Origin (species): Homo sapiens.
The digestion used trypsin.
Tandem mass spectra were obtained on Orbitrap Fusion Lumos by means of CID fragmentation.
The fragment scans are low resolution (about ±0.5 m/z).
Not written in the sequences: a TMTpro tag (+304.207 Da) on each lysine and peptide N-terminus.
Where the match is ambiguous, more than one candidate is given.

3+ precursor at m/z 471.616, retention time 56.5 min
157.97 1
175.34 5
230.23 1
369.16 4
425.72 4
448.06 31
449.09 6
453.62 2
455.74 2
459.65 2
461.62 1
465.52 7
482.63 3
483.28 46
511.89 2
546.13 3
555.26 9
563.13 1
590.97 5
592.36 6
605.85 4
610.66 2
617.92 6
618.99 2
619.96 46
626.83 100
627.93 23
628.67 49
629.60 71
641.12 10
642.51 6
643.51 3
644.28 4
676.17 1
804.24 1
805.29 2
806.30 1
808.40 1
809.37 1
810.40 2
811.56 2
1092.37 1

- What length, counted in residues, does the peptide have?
  It contains 7 residues.

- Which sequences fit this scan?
  KIDGSER
Confidence in the match: 99%

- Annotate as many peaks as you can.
  175.34 (y(1)) | 425.72 (b(2)^2) | 448.06 (y(4)) | 449.09 (y(4) iso1) | 483.28 (b(3)^2) | 511.89 (b(4)^2) | 555.26 (b(5)^2) | 619.96 (b(6)^2)

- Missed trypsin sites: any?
  The peptide has 1, after K1.

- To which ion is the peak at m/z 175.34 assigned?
  Identity of m/z 175.34: y(1) - the last residue (R), charge 1+.